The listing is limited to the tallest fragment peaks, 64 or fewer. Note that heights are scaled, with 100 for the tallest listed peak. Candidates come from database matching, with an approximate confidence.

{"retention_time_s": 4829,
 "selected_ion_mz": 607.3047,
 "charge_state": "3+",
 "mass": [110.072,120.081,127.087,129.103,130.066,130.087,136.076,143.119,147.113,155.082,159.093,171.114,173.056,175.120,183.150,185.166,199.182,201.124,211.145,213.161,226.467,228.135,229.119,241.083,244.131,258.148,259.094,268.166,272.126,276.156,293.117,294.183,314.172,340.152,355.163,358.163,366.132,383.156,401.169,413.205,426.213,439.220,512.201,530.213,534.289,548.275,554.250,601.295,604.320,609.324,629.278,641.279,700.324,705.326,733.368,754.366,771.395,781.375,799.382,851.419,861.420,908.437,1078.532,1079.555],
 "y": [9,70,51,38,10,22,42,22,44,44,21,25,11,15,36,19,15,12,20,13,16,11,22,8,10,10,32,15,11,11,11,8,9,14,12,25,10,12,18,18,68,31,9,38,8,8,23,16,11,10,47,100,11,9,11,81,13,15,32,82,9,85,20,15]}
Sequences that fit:
1. N(deam)GVEEVLGLGPLSDYEK (prob. 0.99)
Modifications: deamidation on N1 | Chemical formula: C80H126N18O30 | Calculated monoisotopic mass: 1818.8887 Da | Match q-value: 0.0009 | Stretches of unproven order: N1-G2, L7-G8
Identified fragments: 641.279: y5+, 908.437: y8+, 851.419: y7+, 754.366: y6+, 426.213: y7++, 127.087: int GP-CO, 629.278: b6+, 155.082: int GP, 147.113: y1+, 136.076: Y immonium, 530.213: b5+, 129.103: y1-H2O+, 183.150: int PL-CO, 259.094: int EE, 799.382: b8+, 439.220: y3+, 171.114: int LG, 358.163: int VEE, 554.250: y4+, 130.087: y1-NH3+, 229.119: int VE, 143.119: int LG-CO, 211.145: int PL, 185.166: int VL-CO, 413.205: int PLSD, 401.169: b4+, 268.166: int LGP, 781.375: b8-H2O+, 340.152: int VEE-H2O, 213.161: int VL, 771.395: a8+, 201.124: int LS, 383.156: b4-H2O+, 272.126: b3+, 228.135: int GLG, 173.056: b2+, 276.156: y2+, 244.131: a3+, 366.132: int SDY, 258.148: y2-H2O+, 512.201: b5-H2O+, 241.083: int EE-H2O

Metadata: Digested with trypsin. Peptide fragmentation: HCD.